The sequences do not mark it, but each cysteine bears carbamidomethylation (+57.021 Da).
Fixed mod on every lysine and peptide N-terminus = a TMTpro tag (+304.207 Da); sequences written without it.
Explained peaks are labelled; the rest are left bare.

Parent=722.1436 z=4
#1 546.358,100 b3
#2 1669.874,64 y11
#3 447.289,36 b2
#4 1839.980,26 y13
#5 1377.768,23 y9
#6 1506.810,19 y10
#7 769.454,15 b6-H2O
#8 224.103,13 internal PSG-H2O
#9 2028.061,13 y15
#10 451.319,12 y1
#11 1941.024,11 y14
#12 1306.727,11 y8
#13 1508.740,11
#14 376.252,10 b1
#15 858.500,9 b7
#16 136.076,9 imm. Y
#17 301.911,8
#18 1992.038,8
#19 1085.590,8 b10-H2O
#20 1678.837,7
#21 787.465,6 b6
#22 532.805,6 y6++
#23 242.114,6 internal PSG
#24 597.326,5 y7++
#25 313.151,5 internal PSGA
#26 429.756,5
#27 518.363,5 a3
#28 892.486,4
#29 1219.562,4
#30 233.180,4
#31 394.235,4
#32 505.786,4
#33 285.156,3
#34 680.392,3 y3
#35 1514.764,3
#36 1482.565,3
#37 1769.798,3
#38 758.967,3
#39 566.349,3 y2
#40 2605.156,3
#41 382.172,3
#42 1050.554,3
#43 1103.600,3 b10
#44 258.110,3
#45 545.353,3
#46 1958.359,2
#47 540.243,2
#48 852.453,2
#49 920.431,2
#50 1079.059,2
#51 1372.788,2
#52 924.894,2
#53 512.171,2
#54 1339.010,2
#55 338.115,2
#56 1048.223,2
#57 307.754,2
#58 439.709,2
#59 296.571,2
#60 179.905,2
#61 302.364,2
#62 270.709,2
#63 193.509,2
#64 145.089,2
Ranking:
- AAVPSGASTGIYEALELRDNDK (99%)
Chemical formula: C113[13C]14H207N29[15N]4O42; Calculated monoisotopic mass: 2884.5427 Da; Precursor error: +0.9 ppm; Matched intensity: 77%; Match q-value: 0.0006; Measured neutral mass: 2884.545 Da; Residues whose order the peaks leave open: P4-G6, L17-D19

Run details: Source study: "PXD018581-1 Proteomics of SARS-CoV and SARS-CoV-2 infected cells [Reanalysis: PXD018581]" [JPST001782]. Protease: trypsin. Mass spectrometer used: Q Exactive HF-X.